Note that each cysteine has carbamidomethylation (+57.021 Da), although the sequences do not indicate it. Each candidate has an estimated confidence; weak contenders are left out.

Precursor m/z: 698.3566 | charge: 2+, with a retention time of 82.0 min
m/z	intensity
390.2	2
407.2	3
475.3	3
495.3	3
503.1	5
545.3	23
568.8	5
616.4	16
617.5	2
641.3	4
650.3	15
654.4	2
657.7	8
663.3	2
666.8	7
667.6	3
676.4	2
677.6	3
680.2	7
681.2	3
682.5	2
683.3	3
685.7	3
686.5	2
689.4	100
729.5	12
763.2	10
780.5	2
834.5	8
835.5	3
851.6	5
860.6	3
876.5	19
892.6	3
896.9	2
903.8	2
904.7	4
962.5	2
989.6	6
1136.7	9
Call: QMFIM(+15.99)LAPTAEK, secure, 99%
Modifications: oxidation on M5 | Calculated monoisotopic mass: 1394.6938 Da | Matched intensity: 73% | Backbone bonds with an ion: 6 of 11 | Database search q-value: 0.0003 | From protein: Translation initiation factor IF-3 (infC, A6QHL4) | Location: 164-175 | Taxon: Staphylococcus aureus | Measured neutral mass: 1394.699 Da | Order not fixed by the main ion series: Q1-M2, P8-K12
Matched peaks: 390.2 = b3-NH3; 407.2 = b3; 495.3 = y9++; 545.3 = y5; 568.8 = y10++; 616.4 = y6; 617.5 = y6 13C; 650.3 = b5-NH3; 689.4 = parent-H2O++; 729.5 = y7; 780.5 = b6; 834.5 = b7-NH3; 835.5 = b7-NH3 13C; 851.6 = b7; 876.5 = y8; 989.6 = y9; 1136.7 = y10

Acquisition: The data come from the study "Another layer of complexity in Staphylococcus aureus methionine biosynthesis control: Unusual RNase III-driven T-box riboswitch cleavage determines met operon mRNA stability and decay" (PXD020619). The specimen is from Staphylococcus aureus subsp. aureus str. Newman. Sample details: strain: Newman; material: cells; medium: chemically defined medium without methionine; treatment: methionine addition after methionine deprivation; dose: 10 mM methionine; time: 60 min after methionine addition; method: Orbitrap Elite, label-free. Proteolytic enzyme: trypsin. The fragments were produced by CID. Fragment tolerance: 0.5 m/z.